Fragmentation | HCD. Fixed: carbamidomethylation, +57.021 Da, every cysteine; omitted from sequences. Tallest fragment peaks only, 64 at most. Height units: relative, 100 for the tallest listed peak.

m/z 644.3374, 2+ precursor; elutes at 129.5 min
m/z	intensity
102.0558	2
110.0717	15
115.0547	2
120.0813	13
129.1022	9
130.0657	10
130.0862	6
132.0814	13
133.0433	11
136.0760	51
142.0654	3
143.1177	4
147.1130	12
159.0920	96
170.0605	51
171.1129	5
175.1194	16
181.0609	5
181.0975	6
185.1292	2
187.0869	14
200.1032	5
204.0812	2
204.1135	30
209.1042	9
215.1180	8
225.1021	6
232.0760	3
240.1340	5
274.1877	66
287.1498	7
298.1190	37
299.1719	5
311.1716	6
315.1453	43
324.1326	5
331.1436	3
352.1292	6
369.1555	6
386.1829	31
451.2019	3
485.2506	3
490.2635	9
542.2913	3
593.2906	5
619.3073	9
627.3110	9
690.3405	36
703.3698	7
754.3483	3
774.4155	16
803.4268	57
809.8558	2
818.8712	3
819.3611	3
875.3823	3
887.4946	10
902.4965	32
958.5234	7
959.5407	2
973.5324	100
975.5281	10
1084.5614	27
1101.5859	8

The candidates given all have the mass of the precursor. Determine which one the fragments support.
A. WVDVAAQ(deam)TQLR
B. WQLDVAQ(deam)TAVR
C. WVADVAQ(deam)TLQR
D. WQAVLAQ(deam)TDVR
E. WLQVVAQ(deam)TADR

D.

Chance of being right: 99%
What each peak is: {"973.5324": "y(9)", "159.0920": "Imm-W", "274.1877": "y(2)", "803.4268": "y(7)", "315.1453": "b(2)", "298.1190": "b(2)-NH3", "690.3405": "y(6)", "902.4965": "y(8)", "386.1829": "b(3)", "1084.5614": "y(10)-NH3", "175.1194": "y(1)", "619.3073": "y(5)", "490.2635": "y(4)", "1101.5859": "y(10)", "287.1498": "a(2)", "369.1555": "b(3)-NH3", "299.1719": "int(QAV)", "200.1032": "int(QA)", "171.1129": "int(AV)", "143.1177": "int(AV-CO)", "542.2913": "y(10)-H2O++", "485.2506": "b(4)", "185.1292": "int(LA)"}